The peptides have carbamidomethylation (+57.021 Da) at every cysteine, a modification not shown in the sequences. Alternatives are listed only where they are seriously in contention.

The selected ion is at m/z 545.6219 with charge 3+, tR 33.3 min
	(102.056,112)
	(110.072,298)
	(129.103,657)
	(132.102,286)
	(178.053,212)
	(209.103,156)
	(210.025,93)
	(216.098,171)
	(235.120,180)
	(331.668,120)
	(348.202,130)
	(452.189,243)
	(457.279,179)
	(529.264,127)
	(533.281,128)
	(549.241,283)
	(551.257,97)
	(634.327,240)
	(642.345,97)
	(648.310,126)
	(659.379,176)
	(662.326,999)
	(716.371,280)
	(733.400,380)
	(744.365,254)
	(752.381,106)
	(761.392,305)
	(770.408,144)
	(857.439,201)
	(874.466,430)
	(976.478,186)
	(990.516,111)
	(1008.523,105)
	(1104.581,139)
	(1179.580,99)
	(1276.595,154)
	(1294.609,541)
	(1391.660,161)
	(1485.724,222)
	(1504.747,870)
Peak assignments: [(102.06, "imm(E)"), (110.07, "imm(H)"), (132.10, "y1"), (209.10, "internal HA"), (216.10, "internal SQ"), (235.12, "internal PH"), (331.67, "b6^2+"), (348.20, "b3"), (452.19, "internal HANE"), (457.28, "internal SQKI"), (533.28, "b5"), (549.24, "internal PHANE"), (634.33, "a6"), (642.35, "y6-17"), (648.31, "internal PHANEV"), (659.38, "y6"), (662.33, "b6"), (733.40, "a7"), (744.37, "b7-17"), (752.38, "b14^2+"), (761.39, "b7"), (770.41, "y7-17"), (857.44, "y8-17"), (874.47, "y8"), (976.48, "b9"), (1104.58, "b10"), (1485.72, "b14-18"), (1504.75, "y14-17")]
Likeliest peptide: LPHANEVSQKIGDNL [firm]
Modifications: none | Mass error: +0.9 ppm | Intensity explained: 73% | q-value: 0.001 | Organism: Homo sapiens | Order not shown by the fragments: L1-H3, A4-N5, S8-Q9, I11-N14

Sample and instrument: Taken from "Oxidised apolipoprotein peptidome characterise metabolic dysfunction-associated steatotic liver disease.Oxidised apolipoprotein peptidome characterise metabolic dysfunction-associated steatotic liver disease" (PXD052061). In terms of species, the sample is from Homo sapiens. Was there a digestion step? No, the peptides were measured without protease treatment. The instrument used was Q Exactive.